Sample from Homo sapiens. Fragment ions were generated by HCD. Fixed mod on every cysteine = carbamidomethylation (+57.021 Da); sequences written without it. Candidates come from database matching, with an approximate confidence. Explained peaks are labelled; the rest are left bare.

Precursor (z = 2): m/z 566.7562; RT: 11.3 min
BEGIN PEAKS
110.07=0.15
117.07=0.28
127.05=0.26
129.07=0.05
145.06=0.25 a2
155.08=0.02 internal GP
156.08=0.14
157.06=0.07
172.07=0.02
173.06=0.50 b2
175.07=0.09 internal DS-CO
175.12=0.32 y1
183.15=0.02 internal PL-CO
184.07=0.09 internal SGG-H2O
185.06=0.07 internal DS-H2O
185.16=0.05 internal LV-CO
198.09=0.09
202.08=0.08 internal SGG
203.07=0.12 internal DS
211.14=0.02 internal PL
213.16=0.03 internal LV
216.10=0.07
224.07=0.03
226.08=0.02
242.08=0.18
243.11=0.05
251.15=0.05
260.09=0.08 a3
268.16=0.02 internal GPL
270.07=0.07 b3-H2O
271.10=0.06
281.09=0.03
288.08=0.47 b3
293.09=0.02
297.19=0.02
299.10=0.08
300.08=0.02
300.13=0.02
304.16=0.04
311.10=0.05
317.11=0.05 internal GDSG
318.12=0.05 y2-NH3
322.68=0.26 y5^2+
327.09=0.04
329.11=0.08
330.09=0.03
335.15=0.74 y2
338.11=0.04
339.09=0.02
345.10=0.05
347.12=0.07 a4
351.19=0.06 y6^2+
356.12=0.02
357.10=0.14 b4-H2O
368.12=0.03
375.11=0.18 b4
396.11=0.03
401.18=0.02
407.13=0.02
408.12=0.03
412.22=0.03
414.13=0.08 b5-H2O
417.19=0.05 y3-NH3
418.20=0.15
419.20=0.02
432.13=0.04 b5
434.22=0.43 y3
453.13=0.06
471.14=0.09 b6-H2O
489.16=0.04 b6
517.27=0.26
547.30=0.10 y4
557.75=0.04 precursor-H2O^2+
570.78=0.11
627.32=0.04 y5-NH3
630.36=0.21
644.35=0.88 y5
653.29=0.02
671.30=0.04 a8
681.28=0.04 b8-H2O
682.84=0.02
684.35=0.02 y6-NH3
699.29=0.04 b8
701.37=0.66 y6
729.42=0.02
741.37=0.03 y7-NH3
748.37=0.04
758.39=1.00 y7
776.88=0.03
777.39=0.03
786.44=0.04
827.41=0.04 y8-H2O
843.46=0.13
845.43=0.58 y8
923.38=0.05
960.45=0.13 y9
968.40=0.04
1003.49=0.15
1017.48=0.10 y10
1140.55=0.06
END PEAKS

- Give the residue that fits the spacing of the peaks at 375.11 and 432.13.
  They sit 57.02 apart, and that matches glycine (G) (residue mass 57.02).

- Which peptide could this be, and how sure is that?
  N[Deamidated]GDSGGPLVCR
Probability correct: 99%
Not ruled out: none found

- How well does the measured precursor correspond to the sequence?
  The calculated value is m/z 566.7562, and the resulting error is 0.0 ppm.

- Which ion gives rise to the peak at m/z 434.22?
  The signal at m/z 434.22 is annotated y3: the last 3 residues (VCR), charge 1+.

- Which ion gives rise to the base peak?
  The ion y7 gives the peak at m/z 758.39; it corresponds to the last 7 residues (GGPLVCR), charge 1+.

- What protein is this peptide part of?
  Kallikrein-7 (KLK7, P49862), residues 202 to 212.